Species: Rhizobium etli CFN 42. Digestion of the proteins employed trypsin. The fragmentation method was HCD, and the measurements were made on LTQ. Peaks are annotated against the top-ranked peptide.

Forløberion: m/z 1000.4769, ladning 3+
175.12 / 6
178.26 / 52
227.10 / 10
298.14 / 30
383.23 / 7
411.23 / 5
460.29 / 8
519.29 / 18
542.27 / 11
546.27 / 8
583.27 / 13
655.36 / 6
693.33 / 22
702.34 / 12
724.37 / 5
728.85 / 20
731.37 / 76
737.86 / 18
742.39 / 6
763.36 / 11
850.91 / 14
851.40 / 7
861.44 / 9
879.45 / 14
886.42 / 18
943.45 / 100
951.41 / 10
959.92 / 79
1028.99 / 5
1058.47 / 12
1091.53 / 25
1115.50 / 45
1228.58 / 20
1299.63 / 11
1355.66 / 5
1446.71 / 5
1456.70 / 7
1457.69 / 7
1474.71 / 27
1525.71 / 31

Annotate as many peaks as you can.
175.12 y1 +R | 519.29 y5 | 731.37 y7 +PD | 943.45 y9 +PD | 1058.47 y10 +D | 1115.50 y11 +G | 1228.58 y12 +I | 1299.63 y13 +A | 1525.71 y15 +PE | 763.36 y15^2+ | 542.27 b5 | 655.36 b6 +L | 742.39 b7 +S | 879.45 b8 +H | 1091.53 b10 +PD | 546.27 b10^2+ | 702.34 b13^2+ +PNT | 1474.71 b14 +A | 737.86 b14^2+ | 850.91 b16^2+ +PE | 886.42 b17^2+ +A | 1028.99 b20^2+ +IGD | 724.37 b7-H2O | 861.44 b8-H2O | 693.33 b13-H2O^2+ | 1456.70 b14-H2O | 1457.69 b14-NH3 | 728.85 b14-H2O^2+ | 1446.71 a14 | 227.10 internal PE | 298.14 internal APE | 411.23 internal PEAI | 583.27 internal PEAIGD

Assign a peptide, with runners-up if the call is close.
FASHVLSHPDPNTAPEAIGDPDPDSAVSR - 0.99